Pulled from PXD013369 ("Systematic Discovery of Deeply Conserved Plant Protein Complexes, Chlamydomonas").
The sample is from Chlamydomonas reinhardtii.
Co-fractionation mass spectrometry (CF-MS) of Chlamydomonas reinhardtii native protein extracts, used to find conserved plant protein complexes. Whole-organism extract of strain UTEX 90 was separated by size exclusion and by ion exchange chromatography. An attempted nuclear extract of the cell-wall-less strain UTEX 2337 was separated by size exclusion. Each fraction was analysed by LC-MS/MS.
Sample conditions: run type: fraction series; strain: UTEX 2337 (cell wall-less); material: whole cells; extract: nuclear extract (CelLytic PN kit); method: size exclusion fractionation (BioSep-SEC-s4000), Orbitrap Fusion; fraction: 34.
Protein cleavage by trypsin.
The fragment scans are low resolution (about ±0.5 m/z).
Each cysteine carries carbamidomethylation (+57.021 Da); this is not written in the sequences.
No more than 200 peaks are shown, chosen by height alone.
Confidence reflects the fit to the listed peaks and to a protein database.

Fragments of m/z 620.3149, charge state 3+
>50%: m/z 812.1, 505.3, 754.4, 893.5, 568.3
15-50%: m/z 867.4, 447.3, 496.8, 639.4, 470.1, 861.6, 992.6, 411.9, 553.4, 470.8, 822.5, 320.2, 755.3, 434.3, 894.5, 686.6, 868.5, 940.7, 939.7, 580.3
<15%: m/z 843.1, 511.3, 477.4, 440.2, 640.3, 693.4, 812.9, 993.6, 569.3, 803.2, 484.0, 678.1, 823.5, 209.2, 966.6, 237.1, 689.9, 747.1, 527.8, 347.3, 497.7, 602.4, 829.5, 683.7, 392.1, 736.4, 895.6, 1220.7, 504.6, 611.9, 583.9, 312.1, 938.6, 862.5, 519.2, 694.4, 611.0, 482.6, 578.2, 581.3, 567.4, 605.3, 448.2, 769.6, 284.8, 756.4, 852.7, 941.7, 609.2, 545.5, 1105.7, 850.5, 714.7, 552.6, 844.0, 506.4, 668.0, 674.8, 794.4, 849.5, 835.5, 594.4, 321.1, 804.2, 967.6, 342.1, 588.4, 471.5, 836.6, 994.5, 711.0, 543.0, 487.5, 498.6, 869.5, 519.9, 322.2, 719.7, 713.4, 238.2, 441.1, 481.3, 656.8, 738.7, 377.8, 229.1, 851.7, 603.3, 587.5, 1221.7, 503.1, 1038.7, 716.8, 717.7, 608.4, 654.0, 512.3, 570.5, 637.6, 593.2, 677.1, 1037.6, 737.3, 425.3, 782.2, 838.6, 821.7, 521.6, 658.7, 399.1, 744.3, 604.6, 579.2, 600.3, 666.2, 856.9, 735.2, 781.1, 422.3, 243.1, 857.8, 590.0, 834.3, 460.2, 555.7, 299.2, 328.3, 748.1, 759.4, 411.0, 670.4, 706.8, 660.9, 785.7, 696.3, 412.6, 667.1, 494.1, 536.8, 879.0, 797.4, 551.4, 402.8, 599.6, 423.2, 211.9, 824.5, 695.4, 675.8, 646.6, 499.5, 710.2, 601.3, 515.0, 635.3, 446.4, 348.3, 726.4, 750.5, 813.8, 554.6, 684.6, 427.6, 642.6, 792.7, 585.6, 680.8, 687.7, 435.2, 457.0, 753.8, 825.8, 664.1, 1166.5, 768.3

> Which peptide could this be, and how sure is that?
HVEDVLEAVLDAGAQHR 99%

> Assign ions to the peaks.
a2	209.2
b2	237.1
y2	312.1
y6++	320.2
b7++	411.9
y8++	434.3
y3	440.2
y3 M+1	441.1
b8++	447.3
b4	481.3
y9++	484.0
b9++	496.8
y4	511.3
y4 M+1	512.3
b10++	553.4
y5	568.3
y5 M+1	569.3
b5	580.3
b5 M+1	581.3
y6	639.4
y13++	689.9
b6	693.4
b6 M+1	694.4
y7	754.4
y7 M+1	755.3
y15-H2O++	803.2
y15++	812.1
b7	822.5
b7 M+1	823.5
b16++	843.1
y16++	861.6
y8	867.4
y8 M+1	868.5
b8	893.5
b8 M+1	894.5
y9	966.6
y9 M+1	967.6
b9	992.6
b9 M+1	993.6
y10	1037.6
b10	1105.7
b11	1220.7
b11 M+1	1221.7